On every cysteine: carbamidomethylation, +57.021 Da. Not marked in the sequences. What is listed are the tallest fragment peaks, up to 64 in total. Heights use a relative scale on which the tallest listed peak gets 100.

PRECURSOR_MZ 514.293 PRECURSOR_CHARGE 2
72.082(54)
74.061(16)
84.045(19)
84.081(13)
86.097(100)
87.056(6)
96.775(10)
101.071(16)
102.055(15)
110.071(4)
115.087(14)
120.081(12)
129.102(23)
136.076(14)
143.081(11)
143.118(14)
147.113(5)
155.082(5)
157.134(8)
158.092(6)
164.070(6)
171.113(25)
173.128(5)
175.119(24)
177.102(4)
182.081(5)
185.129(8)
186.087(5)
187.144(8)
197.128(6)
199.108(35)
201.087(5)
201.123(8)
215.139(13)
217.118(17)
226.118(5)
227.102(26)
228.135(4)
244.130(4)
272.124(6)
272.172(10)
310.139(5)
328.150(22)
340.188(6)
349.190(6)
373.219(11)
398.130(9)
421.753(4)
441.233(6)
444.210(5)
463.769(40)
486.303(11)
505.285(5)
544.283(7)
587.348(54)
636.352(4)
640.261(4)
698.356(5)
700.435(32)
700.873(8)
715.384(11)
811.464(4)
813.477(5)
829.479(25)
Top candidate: TPEITLTPR - 99%
Mods: none
Elemental formula: C45H78N12O15
Theoretical neutral mass: 1026.5710 Da
Explained intensity: 59%
Backbone bonds with an ion: 8 of 8
Assignments: imm L/I at 86.097 | y5 at 587.348 | y8++ at 463.769 | b2 at 199.108 | y6 at 700.435 | int PE at 227.102 | a2 at 171.113 | y7 at 829.479 | y1 at 175.119 | b3 at 328.150 | imm E-H2O at 84.045 | a1 at 74.061 | imm E at 102.055 | int IT at 215.139 | y4 at 486.303 | y3 at 373.219 | y2 at 272.172 | int IT-CO at 187.144 | int PEI at 340.188 | int IT-H2O at 197.128 | b4 at 441.233 | y1-NH3 at 158.092 | parent-H2O++ at 505.285 | b3-H2O at 310.139 | y7-H2O at 811.464

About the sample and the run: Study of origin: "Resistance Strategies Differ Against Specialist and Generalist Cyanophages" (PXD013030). Sample conditions: organism: Synechococcus; treatment: cyanophage infection. Proteins were proteolysed with trypsin. The fragmentation method was HCD, and the measurements were made on Q Exactive.